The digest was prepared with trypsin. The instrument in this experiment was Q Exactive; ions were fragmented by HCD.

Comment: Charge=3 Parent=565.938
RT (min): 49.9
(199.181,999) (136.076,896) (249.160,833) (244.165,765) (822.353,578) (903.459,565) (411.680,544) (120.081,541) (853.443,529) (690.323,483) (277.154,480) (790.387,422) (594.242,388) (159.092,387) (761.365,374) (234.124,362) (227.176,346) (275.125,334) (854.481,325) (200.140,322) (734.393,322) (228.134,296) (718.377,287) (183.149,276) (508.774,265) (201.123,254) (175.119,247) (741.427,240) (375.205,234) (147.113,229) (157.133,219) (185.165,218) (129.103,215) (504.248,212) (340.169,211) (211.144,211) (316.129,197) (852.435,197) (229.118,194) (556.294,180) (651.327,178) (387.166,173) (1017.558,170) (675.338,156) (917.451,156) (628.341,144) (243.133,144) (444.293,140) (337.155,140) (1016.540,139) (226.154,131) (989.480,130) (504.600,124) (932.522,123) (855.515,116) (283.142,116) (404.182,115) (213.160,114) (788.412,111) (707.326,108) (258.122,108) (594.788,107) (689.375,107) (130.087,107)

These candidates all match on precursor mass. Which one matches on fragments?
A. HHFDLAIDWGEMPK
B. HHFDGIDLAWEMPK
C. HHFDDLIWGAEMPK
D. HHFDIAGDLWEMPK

Answer B: HHFDGIDLAWEMPK. The counts of b and y ions that match are 5 for A, 12 for B, 5 for C and 6 for D.

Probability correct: 0.99
Peak annotations: immonium F at 120.081, y1-H2O at 129.103, y1-NH3 at 130.087, y1 at 147.113, immonium W at 159.092, y2-H2O at 226.154, y2 at 244.165, b2 at 275.125, y5-NH3++ at 337.155, y3 at 375.205, internal AWE at 387.166, b3-H2O at 404.182, b7++ at 411.680, y4 at 504.248, b5 at 594.242, y5 at 690.323, b6 at 707.326, y6 at 761.365, b7 at 822.353, y8 at 989.480